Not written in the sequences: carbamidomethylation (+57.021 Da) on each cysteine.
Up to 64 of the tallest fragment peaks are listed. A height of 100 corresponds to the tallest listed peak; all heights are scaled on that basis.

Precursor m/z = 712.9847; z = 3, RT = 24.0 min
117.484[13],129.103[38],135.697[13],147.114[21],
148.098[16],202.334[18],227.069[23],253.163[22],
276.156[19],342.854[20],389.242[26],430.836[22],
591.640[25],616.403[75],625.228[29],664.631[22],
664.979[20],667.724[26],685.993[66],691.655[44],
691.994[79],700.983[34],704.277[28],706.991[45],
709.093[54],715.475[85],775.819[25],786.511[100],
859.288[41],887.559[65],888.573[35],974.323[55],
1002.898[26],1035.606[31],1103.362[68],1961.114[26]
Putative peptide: (ac)-SDQDHSM(ox)DEM(ox)TAVVKIEK - 99%
PTMs: acetylation on the N-terminus, oxidation on M7 and oxidation on M10
Molecular formula: C86H141N23O36S2
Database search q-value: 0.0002
Marked peaks: y1-H2O+ at 129.103, y1+ at 147.114, b2-H2O+ at 227.069, y2+ at 276.156, y3+ at 389.242, y5+ at 616.403, b5+ at 625.228, b11-NH3++ at 667.724, parent-CH4SO+++ at 691.655, parent-CH4SO+++ isotope at 691.994, parent-H2O+++ at 706.991, y6+ at 715.475, y7+ at 786.511, b7+ at 859.288, y8+ at 887.559, b8+ at 974.323, b9+ at 1103.362

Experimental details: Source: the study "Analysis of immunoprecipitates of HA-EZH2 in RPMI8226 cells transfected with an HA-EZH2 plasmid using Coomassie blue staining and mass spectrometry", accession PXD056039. The sample material stems from Homo sapiens. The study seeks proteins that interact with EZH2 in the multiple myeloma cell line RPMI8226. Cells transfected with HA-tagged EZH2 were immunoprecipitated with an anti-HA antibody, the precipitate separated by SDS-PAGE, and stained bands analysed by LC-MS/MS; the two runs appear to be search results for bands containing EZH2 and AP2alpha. Conditions of this sample: strain: RPMI8226; material: myeloma cell line immunoprecipitate; genotype: transfected with HA-EZH2 plasmid; treatment: anti-HA immunoprecipitation (bait HA-EZH2); extract: anti-HA immunoprecipitate, SDS-PAGE gel band, trypsin digest. Enzyme used for proteolysis: trypsin. The peptide ions were fragmented by HCD; the mass spectrometer was LTQ Orbitrap.